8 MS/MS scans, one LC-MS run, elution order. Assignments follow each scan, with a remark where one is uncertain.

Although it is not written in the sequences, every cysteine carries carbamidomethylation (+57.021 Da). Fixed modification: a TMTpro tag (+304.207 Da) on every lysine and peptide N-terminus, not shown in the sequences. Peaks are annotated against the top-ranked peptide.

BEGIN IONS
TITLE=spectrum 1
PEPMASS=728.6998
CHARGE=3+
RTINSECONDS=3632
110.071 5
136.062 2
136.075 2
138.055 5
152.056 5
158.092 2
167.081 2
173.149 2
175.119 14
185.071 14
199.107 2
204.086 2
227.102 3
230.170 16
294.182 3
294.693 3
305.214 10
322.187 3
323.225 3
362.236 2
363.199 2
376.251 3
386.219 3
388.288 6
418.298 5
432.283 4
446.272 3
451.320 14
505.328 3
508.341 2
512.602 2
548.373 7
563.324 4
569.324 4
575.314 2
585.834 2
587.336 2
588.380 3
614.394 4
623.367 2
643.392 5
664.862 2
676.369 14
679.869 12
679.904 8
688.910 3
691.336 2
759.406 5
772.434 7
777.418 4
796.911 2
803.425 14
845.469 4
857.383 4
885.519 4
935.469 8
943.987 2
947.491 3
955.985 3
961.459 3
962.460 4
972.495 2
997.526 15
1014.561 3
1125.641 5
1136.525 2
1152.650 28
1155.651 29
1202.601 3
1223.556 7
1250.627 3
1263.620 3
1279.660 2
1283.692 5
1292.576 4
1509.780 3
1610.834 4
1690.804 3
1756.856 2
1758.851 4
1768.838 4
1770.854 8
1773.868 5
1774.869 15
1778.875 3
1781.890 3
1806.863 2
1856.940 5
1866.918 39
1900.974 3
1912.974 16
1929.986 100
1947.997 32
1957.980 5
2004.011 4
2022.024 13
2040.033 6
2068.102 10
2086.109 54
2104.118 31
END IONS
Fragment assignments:
175.119  y1 +R
363.199  y3 +TS
803.425  y7
1136.525  y10 +SDM
1223.556  y11 +S
362.236  b1 +G
1250.627  b6
691.336  b7 2+ +M
158.092  y1-NH3
1292.576  y12-H3PO4
432.283  b3-H3PO4 2+
1152.650  b6-H3PO4
1283.692  b7-H3PO4
1509.780  b9-H3PO4
1610.834  b10-H3PO4
1690.804  b10-H2O
305.214  whole tag
Shortlist:
- GKS(ph)SSDMPETITSR: strong
Monoisotopic mass: 2183.0790 Da
Precursor error: -0.7 ppm

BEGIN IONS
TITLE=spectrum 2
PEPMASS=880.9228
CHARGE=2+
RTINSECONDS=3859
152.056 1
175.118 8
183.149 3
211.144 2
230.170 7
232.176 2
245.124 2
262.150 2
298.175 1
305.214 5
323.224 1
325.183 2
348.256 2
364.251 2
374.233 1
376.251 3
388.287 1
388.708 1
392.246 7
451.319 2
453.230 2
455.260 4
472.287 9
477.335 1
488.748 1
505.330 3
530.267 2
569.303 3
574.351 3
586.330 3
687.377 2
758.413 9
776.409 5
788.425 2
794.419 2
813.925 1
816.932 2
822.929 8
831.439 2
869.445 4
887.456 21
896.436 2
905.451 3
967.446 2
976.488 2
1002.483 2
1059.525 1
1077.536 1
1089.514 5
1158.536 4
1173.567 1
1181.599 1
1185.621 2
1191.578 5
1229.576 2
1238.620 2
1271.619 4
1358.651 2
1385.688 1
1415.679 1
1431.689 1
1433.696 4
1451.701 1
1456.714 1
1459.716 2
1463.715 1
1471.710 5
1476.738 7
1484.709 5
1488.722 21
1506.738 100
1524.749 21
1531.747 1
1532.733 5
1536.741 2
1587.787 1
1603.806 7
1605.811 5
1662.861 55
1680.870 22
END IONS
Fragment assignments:
175.118  y1 +R
262.150  y2 +S
472.287  y4 +PI
586.330  y5 +N
687.377  y6 +T
758.413  y7 +A
887.456  y8 +E
1002.483  y9 +D
1089.514  y10 +S
392.246  b1 +S
505.330  b2 +L
245.124  y2-NH3
455.260  y4-NH3
569.303  y5-NH3
869.445  y8-H2O
1158.536  y11-H3PO4
1271.619  y12-H3PO4
574.351  b3-H3PO4
776.409  b5-H3PO4
905.451  b6-H3PO4
976.488  b7-H3PO4
1077.536  b8-H3PO4
1191.578  b9-H3PO4
364.251  a1
477.335  a2
298.175  PIS internal
325.183  NPI internal
305.214  whole tag
Shortlist:
- SLS(ph)SDEATNPISR: very strong
Monoisotopic mass: 1759.8314 Da
Precursor error: -0.2 ppm

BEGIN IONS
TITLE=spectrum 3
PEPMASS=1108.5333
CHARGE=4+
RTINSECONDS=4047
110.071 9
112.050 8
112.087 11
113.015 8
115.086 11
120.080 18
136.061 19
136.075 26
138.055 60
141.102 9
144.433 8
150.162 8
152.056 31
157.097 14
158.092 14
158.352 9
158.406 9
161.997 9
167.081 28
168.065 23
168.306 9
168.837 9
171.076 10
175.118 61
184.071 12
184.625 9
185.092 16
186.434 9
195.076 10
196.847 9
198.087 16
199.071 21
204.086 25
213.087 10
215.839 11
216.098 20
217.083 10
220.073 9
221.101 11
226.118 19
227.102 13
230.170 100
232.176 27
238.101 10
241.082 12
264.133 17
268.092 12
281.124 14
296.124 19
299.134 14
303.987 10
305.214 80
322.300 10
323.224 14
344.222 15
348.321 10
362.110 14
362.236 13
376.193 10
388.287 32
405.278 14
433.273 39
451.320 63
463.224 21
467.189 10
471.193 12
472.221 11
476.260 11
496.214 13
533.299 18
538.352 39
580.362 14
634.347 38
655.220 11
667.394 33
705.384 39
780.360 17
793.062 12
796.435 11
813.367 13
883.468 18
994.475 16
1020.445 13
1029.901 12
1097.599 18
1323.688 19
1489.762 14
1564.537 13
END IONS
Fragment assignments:
451.320  y1 +K
580.362  y2 +E
433.273  b1 +Q
634.347  b3 +SN
705.384  b4 +A
994.475  b7 +SSD
405.278  a1
305.214  whole tag
Shortlist:
- QSNASSDVEVEEKETNVS(ph)KEDT(ph)DQEEK: very weak
- QSNASSDVEVEEKET(ph)NVS(ph)KEDTDQEEK: very weak
- QSNAS(ph)S(ph)DVEVEEKETNVSKEDTDQEEK: very weak
- QSNASSDVEVEEKET(ph)NVSKEDT(ph)DQEEK: very weak
The doubt is over which residue is modified.

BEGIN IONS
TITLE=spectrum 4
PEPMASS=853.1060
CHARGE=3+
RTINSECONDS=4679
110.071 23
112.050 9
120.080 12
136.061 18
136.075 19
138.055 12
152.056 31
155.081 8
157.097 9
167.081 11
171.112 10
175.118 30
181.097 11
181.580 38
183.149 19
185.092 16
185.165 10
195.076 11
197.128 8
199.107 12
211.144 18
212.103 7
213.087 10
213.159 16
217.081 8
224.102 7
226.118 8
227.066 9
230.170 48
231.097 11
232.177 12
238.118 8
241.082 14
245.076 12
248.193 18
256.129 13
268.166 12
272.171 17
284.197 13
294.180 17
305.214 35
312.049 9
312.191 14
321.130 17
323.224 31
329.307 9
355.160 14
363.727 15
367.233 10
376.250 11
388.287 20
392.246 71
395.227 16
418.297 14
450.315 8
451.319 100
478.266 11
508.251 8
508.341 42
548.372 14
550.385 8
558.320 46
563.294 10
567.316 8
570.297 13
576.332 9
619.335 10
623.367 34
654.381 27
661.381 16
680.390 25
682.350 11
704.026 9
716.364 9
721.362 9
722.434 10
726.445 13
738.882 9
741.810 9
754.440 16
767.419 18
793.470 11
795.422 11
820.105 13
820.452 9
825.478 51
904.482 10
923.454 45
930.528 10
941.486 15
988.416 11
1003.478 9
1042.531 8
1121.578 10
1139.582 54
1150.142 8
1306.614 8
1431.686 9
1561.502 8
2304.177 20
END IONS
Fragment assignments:
451.319  y1 +K
508.341  y2 +G
623.367  y3 +D
312.191  y3 2+
680.390  y4 +G
767.419  y5 +S
941.486  y7 +SS
1042.531  y8 +T
1139.582  y9 +P
570.297  y9 2+
392.246  b1 +S
923.454  b6
1121.578  y9-H2O
558.320  b3-H3PO4
754.440  b5-H3PO4
825.478  b6-H3PO4
820.452  precursor-H3PO4 3+
238.118  APS-H2O internal
256.129  APS internal
268.166  PVA internal
395.227  PSPL internal
305.214  whole tag
Shortlist:
- SPS(ph)PVAPSPLTPTSSSGDGK: very strong
Monoisotopic mass: 2556.2970 Da
Precursor error: -0.3 ppm

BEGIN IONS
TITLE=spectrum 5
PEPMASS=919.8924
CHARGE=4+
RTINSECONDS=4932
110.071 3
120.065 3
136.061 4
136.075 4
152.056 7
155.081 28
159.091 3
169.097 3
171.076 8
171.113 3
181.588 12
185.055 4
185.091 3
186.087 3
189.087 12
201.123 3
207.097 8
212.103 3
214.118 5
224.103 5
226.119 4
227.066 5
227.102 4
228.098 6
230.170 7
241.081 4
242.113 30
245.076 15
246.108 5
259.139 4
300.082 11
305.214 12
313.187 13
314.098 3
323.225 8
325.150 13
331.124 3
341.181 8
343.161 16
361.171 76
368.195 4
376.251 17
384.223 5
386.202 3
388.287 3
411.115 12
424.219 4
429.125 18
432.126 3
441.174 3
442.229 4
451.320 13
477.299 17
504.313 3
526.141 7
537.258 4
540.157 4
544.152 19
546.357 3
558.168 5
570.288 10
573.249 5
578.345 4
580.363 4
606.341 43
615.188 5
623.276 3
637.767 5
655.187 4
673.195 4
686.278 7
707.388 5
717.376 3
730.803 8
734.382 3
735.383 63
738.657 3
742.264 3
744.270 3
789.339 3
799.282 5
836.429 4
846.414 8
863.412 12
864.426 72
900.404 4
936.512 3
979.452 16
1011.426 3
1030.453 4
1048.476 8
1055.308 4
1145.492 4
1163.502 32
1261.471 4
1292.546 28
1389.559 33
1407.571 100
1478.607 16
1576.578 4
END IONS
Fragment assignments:
120.065  y1 +T
207.097  y2 +S
361.171  y4 +PG
789.339  y9
376.251  b1 +A
477.299  b2 +T
606.341  b3 +E
735.383  b4 +E
864.426  b5 +E
979.452  b6 +D
1261.471  b8 +S(ph)D
1576.578  b11 +EDA
189.087  y2-H2O
246.108  y3-H2O
343.161  y4-H2O
717.376  b4-H2O
846.414  b5-H2O
1048.476  b7-H3PO4
1163.502  b8-H3PO4
1292.546  b9-H3PO4
1407.571  b10-H3PO4
1478.607  b11-H3PO4
578.345  a3
707.388  a4
836.429  a5
155.081  PG internal
169.097  AP internal
171.113  AV internal
185.091  PS internal
186.087  GQ internal
201.123  VT internal
224.103  PSG-H2O internal
226.119  APG internal
227.066  ED-H2O internal
242.113  PSG internal
245.076  ED internal
331.124  GTGD internal
341.181  PSGV internal
442.229  PSGVT internal
305.214  whole tag
Shortlist:
- ATEEEDS(ph)DEDAVLAPSGVTGAGTGDEGDGQAPGST: strong
Monoisotopic mass: 3675.5393 Da
Precursor error: +0.3 ppm

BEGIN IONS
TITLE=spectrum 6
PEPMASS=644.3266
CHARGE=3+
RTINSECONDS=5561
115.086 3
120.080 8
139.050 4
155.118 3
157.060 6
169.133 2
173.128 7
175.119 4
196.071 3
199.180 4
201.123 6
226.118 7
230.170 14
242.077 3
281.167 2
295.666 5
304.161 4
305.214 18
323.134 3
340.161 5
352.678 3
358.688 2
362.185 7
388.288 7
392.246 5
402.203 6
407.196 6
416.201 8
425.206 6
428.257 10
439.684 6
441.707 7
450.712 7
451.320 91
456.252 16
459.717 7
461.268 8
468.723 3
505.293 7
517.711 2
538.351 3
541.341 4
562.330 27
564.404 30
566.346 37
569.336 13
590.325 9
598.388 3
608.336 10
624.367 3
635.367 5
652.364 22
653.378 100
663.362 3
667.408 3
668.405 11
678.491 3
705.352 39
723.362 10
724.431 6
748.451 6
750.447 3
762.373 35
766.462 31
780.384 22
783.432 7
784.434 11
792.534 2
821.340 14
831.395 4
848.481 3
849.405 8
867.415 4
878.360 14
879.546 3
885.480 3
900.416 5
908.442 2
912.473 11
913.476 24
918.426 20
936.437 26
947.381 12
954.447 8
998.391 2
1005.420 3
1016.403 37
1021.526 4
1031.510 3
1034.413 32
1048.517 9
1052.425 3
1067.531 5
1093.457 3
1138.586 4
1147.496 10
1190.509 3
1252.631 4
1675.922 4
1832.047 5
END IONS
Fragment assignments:
451.320  y1 +K
566.346  y2 +D
653.378  y3 +S
766.462  y4 +L
879.546  y5 +L
392.246  b1 +S
821.340  b4 +S(ph)FD
878.360  b5 +G
1052.425  b7 +SS
635.367  y3-H2O
748.451  y4-H2O
461.268  b2-H3PO4
608.336  b3-H3PO4
723.362  b4-H3PO4
780.384  b5-H3PO4
867.415  b6-H3PO4
947.381  b6-H2O
954.447  b7-H3PO4
1034.413  b7-H2O
1067.531  b8-H3PO4
1147.496  b8-H2O
173.128  SL-CO internal
201.123  SL internal
120.080  imm. F
305.214  whole tag
Shortlist:
- SS(ph)FDGSSLLSDK: very strong
Monoisotopic mass: 1929.9582 Da
Precursor error: -0.1 ppm

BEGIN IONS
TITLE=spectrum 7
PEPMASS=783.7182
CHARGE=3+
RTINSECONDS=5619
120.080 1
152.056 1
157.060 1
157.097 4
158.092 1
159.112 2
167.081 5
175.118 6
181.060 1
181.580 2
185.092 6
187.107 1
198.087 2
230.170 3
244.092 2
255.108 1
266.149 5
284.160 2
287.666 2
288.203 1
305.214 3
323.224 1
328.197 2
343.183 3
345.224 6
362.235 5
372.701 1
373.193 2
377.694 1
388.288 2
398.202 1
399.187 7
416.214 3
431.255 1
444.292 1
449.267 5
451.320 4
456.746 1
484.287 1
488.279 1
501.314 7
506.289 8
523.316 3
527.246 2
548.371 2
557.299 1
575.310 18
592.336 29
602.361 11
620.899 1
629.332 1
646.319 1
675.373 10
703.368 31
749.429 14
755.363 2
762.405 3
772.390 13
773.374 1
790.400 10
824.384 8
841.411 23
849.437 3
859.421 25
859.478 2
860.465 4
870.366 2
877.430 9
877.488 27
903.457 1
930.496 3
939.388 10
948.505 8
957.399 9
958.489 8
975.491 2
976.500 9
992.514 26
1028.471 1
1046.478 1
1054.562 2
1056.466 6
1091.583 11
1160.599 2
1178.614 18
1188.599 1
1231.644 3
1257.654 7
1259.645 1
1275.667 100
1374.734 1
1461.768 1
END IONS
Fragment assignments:
175.118  y1 +R
288.203  y2 +I
345.224  y3 +G
444.292  y4 +V
501.314  y5 +G
602.361  y6 +T
749.429  y7 +F
877.488  y8 +Q
992.514  y9 +D
1091.583  y10 +V
1178.614  y11 +S
1275.667  y12 +P
1374.734  y13 +V
1461.768  y14 +S
362.235  b1 +G
449.267  b2 +S
506.289  b3 +G
158.092  y1-NH3
328.197  y3-NH3
484.287  y5-NH3
859.478  y8-H2O
860.465  y8-NH3
975.491  y9-NH3
1257.654  y12-H2O
629.332  y12-H2O 2+
431.255  b2-H2O
488.279  b3-H2O
575.310  b4-H3PO4
703.368  b5-H3PO4
790.400  b6-H3PO4
870.366  b6-H2O
877.430  b7-H3PO4
957.399  b7-H2O
976.500  b8-H3PO4
1056.466  b8-H2O
1259.645  b11-H3PO4
157.097  GV internal
159.112  SV-CO internal
167.081  PS-H2O internal
185.092  PS internal
187.107  SV internal
244.092  DQ internal
266.149  SVP-H2O internal
284.160  SVP internal
399.187  PSVD internal
527.246  PSVDQ internal
120.080  imm. F
305.214  whole tag
Shortlist:
- GSGS(ph)QSSVPSVDQFTGVGIR: very strong
Monoisotopic mass: 2348.1334 Da
Precursor error: -0.3 ppm

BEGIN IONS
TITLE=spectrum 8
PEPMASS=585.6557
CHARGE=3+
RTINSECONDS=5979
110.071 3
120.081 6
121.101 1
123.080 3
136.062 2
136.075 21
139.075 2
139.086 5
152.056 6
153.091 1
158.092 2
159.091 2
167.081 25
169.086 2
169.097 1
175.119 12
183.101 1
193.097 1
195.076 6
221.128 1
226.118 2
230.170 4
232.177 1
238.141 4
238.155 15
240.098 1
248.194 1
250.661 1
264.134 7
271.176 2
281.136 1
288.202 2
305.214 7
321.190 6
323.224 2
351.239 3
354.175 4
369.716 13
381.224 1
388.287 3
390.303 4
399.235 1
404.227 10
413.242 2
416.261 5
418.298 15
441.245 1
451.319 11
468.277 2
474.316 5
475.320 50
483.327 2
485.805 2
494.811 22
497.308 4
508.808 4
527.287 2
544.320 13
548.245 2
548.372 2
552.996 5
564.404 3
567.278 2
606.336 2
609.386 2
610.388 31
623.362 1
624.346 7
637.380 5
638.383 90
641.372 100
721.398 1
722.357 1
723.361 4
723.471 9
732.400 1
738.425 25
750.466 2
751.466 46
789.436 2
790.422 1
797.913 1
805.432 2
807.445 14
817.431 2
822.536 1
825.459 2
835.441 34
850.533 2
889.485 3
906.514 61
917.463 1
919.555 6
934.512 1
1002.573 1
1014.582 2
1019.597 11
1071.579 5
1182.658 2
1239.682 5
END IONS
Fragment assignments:
175.119  y1 +R
288.202  y2 +I
416.261  y3 +Q
544.320  y4 +Q
641.372  y5 +P
321.190  y5 2+
738.425  y6 +P
369.716  y6 2+
418.298  b1 +L
475.320  b2 +G
638.383  b3 +Y
751.466  b4 +L
850.533  b5 +V
158.092  y1-NH3
271.176  y2-NH3
399.235  y3-NH3
624.346  y5-NH3
721.398  y6-NH3
807.445  y7-H3PO4
404.227  y7-H3PO4 2+
906.514  y8-H3PO4
1019.597  y9-H3PO4
1182.658  y10-H3PO4
1239.682  y11-H3PO4
919.555  b6-H3PO4
390.303  a1
610.388  a3
723.471  a4
822.536  a5
552.996  precursor-H3PO4 3+
226.118  PQ internal
354.175  PQQ internal
136.075  imm. Y
305.214  whole tag
Shortlist:
- LGYLVS(ph)PPQQIR: very strong
Monoisotopic mass: 1753.9453 Da
Precursor error: +0.0 ppm

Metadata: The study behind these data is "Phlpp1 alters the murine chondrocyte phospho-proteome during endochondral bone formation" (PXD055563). Organism of origin: Mus musculus. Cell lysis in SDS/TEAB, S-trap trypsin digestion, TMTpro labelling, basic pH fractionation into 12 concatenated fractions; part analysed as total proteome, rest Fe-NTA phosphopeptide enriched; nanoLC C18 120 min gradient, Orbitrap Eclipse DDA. Recorded for this sample: material: chondrocytes; extract: phosphopeptide enriched (Fe-NTA); fraction: 08. Digestion: trypsin.